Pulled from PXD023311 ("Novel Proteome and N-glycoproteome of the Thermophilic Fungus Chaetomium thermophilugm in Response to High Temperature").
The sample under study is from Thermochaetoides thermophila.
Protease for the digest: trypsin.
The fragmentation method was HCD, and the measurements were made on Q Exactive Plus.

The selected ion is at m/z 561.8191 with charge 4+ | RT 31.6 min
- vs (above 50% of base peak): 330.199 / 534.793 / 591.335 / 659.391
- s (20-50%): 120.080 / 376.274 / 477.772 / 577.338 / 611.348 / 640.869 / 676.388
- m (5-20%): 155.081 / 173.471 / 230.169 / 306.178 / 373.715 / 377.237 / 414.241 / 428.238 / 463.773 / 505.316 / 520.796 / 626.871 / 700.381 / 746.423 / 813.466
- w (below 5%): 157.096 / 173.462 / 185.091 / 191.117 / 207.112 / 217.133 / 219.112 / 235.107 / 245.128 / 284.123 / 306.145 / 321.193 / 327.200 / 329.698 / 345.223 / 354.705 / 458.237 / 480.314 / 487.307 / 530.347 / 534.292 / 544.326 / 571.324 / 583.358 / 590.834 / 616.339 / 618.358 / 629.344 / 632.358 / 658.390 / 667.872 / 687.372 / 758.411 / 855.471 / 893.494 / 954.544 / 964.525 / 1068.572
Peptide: [TMT6plex]-FPHPFVNLVAFSPGEK[TMT6plex] (0.99)
Formula: C103[13C]8H164N22[15N]2O25 | Monoisotopic mass: 2243.2509 Da | Mass error: -1.6 ppm | Bonds covered: 13 of 15 | Precursor neutral mass: 2243.247 Da
Annotated peaks:
- 120.080: immonium F
- 155.081: int(PG)
- 157.096: int(SP-CO)
- 185.091: int(SP)
- 191.117: int(AF-CO)
- 207.112: int(FS-CO)
- 217.133: int(PF-CO)
- 219.112: int(AF)
- 230.169: intact tag
- 235.107: int(FS)
- 245.128: int(PF)
- 284.123: int(PGE)
- 306.145: int(AFS)
- 306.178: b3^2+
- 321.193: y4-H2O^2+
- 327.200: int(VNL)
- 330.199: y4^2+
- 354.705: b4^2+
- 373.715: y5^2+
- 376.274: y1
- 377.237: b1
- 428.238: b5^2+
- 458.237: int(PFVN)
- 477.772: b6^2+
- 487.307: y2-H2O
- 505.316: y2
- 534.793: b7^2+
- 544.326: y3-H2O
- 571.324: int(PFVNL)
- 583.358: a3
- 591.335: b8^2+
- 611.348: b3
- 632.358: b9-NH3^2+
- 640.869: b9^2+
- 659.391: y4
- 667.872: b10-NH3^2+
- 676.388: b10^2+
- 746.423: y5
- 855.471: b5
- 893.494: y6
- 954.544: b6
- 964.525: y7
- 1068.572: b7
Apparently also in the isolation window: [TMT6plex]-EQAAALIAAGVDGLR [z=3] - y3 345.223, y6 616.339, b4 629.344, y7 687.372, b5 700.381, y8 758.411, b6 813.466